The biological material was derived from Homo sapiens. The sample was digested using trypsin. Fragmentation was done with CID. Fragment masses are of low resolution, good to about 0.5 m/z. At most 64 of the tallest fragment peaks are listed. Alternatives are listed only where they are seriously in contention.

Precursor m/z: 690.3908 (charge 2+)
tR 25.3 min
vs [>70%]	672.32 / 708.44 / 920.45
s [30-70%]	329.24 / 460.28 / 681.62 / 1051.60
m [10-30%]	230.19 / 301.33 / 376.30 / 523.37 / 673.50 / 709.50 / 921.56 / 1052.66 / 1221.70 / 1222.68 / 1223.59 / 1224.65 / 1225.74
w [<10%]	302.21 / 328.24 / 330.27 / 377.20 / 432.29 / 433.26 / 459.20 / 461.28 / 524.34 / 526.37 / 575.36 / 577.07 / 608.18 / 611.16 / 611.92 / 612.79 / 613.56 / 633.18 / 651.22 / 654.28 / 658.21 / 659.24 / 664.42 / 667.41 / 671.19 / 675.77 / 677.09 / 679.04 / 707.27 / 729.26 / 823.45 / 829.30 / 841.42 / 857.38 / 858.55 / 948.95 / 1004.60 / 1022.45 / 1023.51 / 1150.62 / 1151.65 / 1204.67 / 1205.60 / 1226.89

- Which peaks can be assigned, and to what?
  708.44  y4
920.45  y6
672.32  b4
460.28  b2
329.24  b1
1051.60  y7
681.62  precursor-H2O++
921.56  y6 isotope
673.50  b4 isotope
301.33  a1
376.30  y1
709.50  y4 isotope
523.37  y2
1052.66  y7 isotope
1004.60  b7
432.29  a2
823.45  y5
526.37  y7++
857.38  b6
461.28  b2 isotope
654.28  b4-H2O
729.26  b5
524.34  y2 isotope
377.20  y1 isotope
858.55  b6 isotope

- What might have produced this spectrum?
  #1 (+229.16)-VMPDGQFK(+229.16) [confident]

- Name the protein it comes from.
  Peroxiredoxin-1 (PRDX1, Q06830), residues 20 to 27.

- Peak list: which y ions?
  y1, y2, y4, y5, y6 and y7.

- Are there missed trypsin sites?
  Missed sites: 0.